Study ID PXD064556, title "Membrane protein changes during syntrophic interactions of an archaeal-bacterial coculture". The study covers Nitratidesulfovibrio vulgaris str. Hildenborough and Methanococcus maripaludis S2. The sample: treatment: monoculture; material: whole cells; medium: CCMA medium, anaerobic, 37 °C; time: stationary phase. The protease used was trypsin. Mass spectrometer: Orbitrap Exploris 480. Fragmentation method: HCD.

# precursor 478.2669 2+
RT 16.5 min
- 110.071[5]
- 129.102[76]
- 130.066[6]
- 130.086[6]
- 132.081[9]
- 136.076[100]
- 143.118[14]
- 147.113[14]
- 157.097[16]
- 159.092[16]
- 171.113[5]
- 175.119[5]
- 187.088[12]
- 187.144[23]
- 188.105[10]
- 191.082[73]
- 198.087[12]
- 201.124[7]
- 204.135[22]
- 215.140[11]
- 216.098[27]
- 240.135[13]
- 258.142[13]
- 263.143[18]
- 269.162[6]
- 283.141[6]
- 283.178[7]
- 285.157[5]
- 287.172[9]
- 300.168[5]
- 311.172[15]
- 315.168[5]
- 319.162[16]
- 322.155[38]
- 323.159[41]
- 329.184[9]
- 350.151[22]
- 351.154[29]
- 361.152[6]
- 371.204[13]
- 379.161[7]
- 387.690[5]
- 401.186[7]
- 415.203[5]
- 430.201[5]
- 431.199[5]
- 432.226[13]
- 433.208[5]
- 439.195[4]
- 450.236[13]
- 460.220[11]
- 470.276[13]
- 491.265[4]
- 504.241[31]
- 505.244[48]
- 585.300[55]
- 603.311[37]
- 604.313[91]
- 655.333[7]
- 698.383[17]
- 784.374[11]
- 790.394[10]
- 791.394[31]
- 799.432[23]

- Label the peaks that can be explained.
  147.113	y1
300.168	y2
371.204	y3
470.276	y4
585.300	y5
698.383	y6
799.432	y7
157.097	b2
258.142	b3
130.086	y1-NH3
283.141	y2-NH3
240.135	b3-H2O
129.102	a2
439.195	internal DVAH[+15.9949]
110.071	immonium H

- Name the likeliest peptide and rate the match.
  #1 GVTIDVAH[+15.9949]K 90%